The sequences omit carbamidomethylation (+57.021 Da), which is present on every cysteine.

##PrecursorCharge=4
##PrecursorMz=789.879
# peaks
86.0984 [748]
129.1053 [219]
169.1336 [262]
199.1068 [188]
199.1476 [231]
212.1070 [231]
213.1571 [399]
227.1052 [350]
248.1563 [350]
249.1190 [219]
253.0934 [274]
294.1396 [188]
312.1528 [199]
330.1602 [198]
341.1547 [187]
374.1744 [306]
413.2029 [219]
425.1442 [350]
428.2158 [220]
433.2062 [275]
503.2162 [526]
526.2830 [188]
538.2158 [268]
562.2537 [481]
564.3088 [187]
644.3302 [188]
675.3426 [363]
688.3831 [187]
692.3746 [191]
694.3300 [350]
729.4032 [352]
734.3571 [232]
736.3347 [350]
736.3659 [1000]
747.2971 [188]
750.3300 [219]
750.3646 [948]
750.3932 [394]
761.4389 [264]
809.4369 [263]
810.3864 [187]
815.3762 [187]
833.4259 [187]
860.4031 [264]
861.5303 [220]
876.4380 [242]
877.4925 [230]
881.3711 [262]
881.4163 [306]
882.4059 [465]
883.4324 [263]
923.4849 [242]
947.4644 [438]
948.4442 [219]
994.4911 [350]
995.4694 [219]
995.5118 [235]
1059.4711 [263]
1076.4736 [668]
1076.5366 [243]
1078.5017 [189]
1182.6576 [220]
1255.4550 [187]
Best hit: VVLHDGDPNEPVSDYINANIIMPEFETK
Chance of being right: 90%
PTMs: none
Matched intensity: 39%
Bond coverage: 9 of 27
Taxon: Homo sapiens
Measured neutral mass: 3155.487 Da
Stretches of unproven order: L3-D5, G6-D7, E10-I20, P23-E26, T27-K28
Ion assignments: 86.0984 -> immonium L/I, 199.1476 -> b2, 248.1563 -> y2, 374.1744 -> internal PEF, 413.2029 -> internal EPVS, 425.1442 -> internal HDGD, 503.2162 -> internal PEFE, 562.2537 -> internal PVSDY, 564.3088 -> b5, 675.3426 -> internal PVSDYI, 736.3659 -> b7, 750.3646 -> y6, 810.3864 -> b15-18^2, 833.4259 -> b8, 881.4163 -> y7, 947.4644 -> b9, 994.4911 -> y8, 1059.4711 -> b10-17

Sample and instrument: Sample origin: Homo sapiens. Recorded for this sample: material: induced pluripotent stem cells; strain: 32R1-P32. Digestion was done with trypsin. Mass spectrometer: TripleTOF 5600.